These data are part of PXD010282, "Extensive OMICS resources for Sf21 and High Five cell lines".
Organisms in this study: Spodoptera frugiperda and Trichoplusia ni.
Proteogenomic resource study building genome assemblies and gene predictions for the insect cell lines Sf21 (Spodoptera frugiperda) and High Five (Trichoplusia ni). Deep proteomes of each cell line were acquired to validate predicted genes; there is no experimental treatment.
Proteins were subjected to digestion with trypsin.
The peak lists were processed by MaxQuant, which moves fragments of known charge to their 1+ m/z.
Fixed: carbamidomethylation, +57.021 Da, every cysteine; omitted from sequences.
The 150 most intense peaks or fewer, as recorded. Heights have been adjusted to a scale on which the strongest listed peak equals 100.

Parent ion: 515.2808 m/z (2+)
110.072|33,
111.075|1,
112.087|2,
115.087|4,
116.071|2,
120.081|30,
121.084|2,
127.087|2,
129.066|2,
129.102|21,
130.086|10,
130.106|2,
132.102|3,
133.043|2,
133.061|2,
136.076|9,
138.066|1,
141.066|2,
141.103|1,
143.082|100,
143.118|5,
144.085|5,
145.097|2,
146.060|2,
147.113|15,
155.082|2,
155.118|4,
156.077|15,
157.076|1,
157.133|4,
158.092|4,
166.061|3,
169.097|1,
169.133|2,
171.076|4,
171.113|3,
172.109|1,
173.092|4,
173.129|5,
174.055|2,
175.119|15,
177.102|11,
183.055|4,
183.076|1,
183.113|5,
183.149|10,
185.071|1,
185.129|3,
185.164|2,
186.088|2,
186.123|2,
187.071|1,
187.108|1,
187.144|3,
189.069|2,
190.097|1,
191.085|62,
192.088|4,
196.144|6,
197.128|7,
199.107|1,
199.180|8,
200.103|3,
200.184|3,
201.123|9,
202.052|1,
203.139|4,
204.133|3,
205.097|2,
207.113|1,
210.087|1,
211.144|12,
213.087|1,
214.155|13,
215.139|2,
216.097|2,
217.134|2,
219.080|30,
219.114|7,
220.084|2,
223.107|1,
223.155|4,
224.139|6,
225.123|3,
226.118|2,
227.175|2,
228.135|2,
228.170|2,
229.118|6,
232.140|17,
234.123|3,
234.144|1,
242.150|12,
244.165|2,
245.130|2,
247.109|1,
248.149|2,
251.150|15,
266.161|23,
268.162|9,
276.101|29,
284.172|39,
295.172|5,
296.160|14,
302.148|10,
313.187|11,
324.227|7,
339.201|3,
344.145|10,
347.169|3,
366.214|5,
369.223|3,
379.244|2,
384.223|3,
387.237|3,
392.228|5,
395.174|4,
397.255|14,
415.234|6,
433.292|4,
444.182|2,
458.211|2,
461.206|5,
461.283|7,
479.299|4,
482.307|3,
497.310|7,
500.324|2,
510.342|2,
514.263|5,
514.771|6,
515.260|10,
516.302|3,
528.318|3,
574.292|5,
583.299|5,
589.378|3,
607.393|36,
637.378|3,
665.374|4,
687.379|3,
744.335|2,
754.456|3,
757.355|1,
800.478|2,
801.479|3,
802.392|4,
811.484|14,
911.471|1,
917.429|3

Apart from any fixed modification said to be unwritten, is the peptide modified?
None to report.

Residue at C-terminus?
K, that is, lysine.

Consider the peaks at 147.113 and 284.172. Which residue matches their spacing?
The residue mass of histidine (H) is 137.059, which matches the gap of 137.059.

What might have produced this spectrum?
SMGFPIIHK - very high

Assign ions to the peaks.
110.072 imm H; 111.075 imm H isotope; 120.081 imm F; 121.084 imm F isotope; 129.102 y1-H2O; 130.086 y1-NH3; 130.106 y1-H2O isotope; 147.113 y1; 191.085 a2; 192.088 a2 isotope; 219.080 b2; 220.084 b2 isotope; 266.161 y2-H2O; 276.101 b3; 284.172 y2; 302.148 internal GFP; 324.227 internal PII; 369.223 y6-NH3^2; 379.244 y3-H2O; 397.255 y3; 415.234 internal GFPI; 510.342 y4; 607.393 y5; 754.456 y6; 811.484 y7

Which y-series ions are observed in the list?
y1, y2, y3, y4, y5, y6 and y7.

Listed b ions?
b2 and b3.